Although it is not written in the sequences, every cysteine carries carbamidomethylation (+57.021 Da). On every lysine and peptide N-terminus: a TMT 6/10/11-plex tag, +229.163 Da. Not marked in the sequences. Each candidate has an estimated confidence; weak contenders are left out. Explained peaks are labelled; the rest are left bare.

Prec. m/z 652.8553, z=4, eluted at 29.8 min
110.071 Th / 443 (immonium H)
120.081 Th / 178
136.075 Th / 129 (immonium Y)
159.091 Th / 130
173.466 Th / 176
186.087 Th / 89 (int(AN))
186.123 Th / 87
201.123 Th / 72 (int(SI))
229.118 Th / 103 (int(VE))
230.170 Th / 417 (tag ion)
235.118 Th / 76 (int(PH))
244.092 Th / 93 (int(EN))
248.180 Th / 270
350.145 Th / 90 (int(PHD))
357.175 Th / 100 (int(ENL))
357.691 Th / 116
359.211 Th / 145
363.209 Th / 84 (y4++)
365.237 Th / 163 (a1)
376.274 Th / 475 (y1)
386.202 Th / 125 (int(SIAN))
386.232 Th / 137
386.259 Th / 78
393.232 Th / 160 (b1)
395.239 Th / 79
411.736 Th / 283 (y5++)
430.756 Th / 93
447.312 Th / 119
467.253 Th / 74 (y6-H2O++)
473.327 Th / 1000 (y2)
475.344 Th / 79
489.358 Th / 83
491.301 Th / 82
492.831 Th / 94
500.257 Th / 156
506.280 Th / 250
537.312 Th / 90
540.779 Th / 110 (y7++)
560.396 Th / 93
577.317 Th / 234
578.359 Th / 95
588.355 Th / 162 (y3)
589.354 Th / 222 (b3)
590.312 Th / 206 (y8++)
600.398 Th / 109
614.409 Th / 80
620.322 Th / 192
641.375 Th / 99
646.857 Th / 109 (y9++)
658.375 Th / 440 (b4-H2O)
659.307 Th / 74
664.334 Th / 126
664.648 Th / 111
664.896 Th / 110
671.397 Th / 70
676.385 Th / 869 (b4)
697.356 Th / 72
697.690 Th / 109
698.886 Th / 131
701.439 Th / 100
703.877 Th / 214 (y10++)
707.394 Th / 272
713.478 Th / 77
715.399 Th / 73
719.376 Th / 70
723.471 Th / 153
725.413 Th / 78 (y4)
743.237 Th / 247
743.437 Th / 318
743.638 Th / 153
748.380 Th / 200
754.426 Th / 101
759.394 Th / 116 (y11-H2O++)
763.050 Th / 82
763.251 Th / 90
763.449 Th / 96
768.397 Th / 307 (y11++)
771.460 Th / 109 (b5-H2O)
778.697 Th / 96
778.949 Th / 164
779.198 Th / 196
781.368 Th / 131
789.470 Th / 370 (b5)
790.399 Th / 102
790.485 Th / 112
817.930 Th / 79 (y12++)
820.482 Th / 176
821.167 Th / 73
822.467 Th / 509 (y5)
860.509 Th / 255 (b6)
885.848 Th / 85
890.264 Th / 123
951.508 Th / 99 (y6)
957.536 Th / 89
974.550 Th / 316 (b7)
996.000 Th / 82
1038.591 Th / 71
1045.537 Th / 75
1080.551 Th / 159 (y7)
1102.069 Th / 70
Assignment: YPVSIANVENLVEEPHDPK (confidence 99%)
Mods: only the fixed ones; Calculated mass: 2607.3950 Da; Precursor mass error: -1.1 ppm; Intensity explained: 53%; Cleavages seen: 17 of 18; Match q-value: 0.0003; Protein: Lon protease homolog, mitochondrial (PIM1, G0S8D7); Residues: 348-366; Taxon: Chaetomium thermophilum

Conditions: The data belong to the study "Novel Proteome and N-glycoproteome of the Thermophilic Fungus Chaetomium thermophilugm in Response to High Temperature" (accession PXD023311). Taxon: Thermochaetoides thermophila. Sample details: strain: CGMCC 3.17990; material: mycelium; medium: CCM medium; time: 3 days growth; temperature: 30, 50 and 55 °C mixed in one TMT set; fraction: 12. The sample was digested using trypsin. Setup: Q Exactive Plus, HCD.